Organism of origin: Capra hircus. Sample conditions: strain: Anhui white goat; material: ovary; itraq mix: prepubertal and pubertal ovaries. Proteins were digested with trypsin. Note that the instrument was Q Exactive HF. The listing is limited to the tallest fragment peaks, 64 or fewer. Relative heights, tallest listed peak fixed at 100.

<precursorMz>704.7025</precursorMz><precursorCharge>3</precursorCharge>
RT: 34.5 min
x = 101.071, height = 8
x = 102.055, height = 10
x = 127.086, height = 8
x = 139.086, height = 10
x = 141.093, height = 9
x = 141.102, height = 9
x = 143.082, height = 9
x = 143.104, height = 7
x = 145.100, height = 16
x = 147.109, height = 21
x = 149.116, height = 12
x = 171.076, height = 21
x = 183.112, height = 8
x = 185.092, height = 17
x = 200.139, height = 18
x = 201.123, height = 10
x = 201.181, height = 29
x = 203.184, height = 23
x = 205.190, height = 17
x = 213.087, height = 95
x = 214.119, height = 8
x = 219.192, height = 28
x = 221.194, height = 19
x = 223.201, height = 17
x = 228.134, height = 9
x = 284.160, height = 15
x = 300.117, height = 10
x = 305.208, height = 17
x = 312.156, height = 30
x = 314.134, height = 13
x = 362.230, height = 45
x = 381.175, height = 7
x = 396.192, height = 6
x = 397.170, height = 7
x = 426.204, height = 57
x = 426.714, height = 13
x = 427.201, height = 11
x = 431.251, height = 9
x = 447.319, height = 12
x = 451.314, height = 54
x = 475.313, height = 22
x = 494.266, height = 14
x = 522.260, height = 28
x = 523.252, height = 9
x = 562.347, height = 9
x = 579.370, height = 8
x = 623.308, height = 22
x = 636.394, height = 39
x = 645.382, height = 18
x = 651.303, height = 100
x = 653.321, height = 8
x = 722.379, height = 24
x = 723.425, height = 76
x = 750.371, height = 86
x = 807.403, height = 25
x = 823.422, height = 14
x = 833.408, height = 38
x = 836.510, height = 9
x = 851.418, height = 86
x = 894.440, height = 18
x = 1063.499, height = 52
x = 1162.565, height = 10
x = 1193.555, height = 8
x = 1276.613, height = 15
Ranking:
1) [+304.2054]-GC[+57.0215]EVTPDVNISGQK[+304.2054], strong
Formula: C75[13C]14H150N24[15N]2O30S; Theoretical neutral mass: 2111.1142 Da; Bond coverage: 12 of 13; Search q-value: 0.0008; Neutral mass: 2111.086 Da; Residues whose order the peaks leave open: P6-D7
Matched peaks:
101.071 Q immonium
102.055 E immonium
183.112 internal VT-H2O
185.092 internal PD-CO
200.139 internal NI-CO
201.123 internal VT
213.087 internal PD
214.119 internal VN
228.134 internal NI
305.208 intact tag
312.156 internal PDV
314.134 internal TPD
362.230 b1
451.314 y1
494.266 a2
522.260 b2
562.347 y2-NH3
579.370 y2
623.308 a3
636.394 y3
651.303 b3
722.379 a4
723.425 y4
750.371 b4
823.422 a5
833.408 b5-H2O
836.510 y5
851.418 b5
1063.499 b7
1162.565 b8
1276.613 b9